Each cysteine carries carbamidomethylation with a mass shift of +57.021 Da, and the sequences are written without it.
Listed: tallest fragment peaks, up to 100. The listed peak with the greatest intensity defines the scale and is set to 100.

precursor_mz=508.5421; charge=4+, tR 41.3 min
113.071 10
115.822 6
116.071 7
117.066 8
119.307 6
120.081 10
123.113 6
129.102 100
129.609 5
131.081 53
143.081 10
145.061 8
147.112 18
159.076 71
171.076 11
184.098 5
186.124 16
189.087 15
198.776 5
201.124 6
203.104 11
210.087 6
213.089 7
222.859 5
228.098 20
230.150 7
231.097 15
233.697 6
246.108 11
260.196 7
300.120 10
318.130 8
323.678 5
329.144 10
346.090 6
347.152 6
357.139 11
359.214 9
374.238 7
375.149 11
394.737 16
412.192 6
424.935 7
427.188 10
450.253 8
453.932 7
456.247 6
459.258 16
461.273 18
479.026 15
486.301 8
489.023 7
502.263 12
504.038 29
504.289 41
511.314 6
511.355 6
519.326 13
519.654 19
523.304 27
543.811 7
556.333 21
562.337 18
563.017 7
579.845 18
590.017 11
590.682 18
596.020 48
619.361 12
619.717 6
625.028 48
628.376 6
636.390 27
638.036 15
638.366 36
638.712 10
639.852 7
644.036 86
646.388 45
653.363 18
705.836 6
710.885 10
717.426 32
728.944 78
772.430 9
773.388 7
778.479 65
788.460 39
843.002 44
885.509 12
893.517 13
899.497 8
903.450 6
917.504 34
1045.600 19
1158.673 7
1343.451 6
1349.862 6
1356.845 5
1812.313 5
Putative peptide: TGSTEVGKLIKEAAGKSNLK 99%
Elemental formula: C87H155N25O30
Error: +1.0 ppm
Cleavages seen: 17 of 19
Stretches of unproven order: G7-K8, G15-K16
Ions assigned: 147.112 y1, 260.196 y2, 374.238 y3, 461.273 y4, 646.388 y6, 717.426 y7, 359.214 y7^2+, 788.460 y8, 394.737 y8^2+, 917.504 y9, 459.258 y9^2+, 1045.600 y10, 523.304 y10^2+, 1158.673 y11, 579.845 y11^2+, 636.390 y12^2+, 728.944 y14^2+, 486.301 y14^3+, 778.479 y15^2+, 519.326 y15^3+, 843.002 y16^2+, 562.337 y16^3+, 893.517 y17^2+, 596.020 y17^3+, 625.028 y18^3+, 644.036 y19^3+, 159.076 b2, 246.108 b3, 347.152 b4, 129.102 y1-H2O, 628.376 y6-H2O, 899.497 y9-H2O, 450.253 y9-H2O^2+, 228.098 b3-H2O, 329.144 b4-H2O, 131.081 a2, 504.038 parent-H2O^4+, 504.289 parent-NH3^4+, 117.066 internal GS-CO, 143.081 internal AA, 145.061 internal GS, 171.076 internal ST-H2O, 186.124 internal GK, 189.087 internal ST, 203.104 internal TE-CO, 213.089 internal TE-H2O, 231.097 internal TE, 300.120 internal STE-H2O, 318.130 internal STE, 375.149 internal GSTE

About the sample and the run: The material is from Homo sapiens. Fragmentation was done with HCD.